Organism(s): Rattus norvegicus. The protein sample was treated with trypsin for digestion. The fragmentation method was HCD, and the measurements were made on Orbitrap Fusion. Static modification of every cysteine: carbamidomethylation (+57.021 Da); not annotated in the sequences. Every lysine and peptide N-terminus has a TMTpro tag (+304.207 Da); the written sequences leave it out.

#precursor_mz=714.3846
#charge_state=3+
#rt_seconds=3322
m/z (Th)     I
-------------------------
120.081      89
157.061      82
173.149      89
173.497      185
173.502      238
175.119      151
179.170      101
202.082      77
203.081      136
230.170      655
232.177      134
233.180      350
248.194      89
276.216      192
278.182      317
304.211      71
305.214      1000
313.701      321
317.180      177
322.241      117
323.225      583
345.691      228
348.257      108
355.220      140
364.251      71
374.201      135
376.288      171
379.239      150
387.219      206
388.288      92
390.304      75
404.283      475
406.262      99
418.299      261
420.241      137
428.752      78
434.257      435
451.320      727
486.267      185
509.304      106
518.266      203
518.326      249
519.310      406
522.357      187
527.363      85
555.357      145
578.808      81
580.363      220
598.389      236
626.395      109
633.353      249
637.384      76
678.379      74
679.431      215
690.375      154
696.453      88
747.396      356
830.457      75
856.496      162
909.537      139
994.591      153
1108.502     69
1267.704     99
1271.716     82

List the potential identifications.
1. LHAM[Oxidation]FDQGEIVEK, probability 0.90

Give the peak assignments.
{"451.32": "y1 +K", "580.36": "y2 +E", "679.43": "y3 +V", "418.30": "b1 +L", "555.36": "b2 +H", "278.18": "b2^2", "626.40": "b3 +A", "313.70": "b3^2", "387.22": "b4^2 +M[Oxidation]", "518.27": "b6^2 +FD", "856.50": "b5-64", "390.30": "a1", "527.36": "a2", "120.08": "imm F", "305.21": "tag ion"}

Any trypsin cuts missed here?
No.

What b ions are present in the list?
b1, b2, b3, b4 and b6.

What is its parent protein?
Pecanex-like protein (Pcnx3, D3ZSQ1), residues 81 to 93; number of other genes with the same peptide: 1.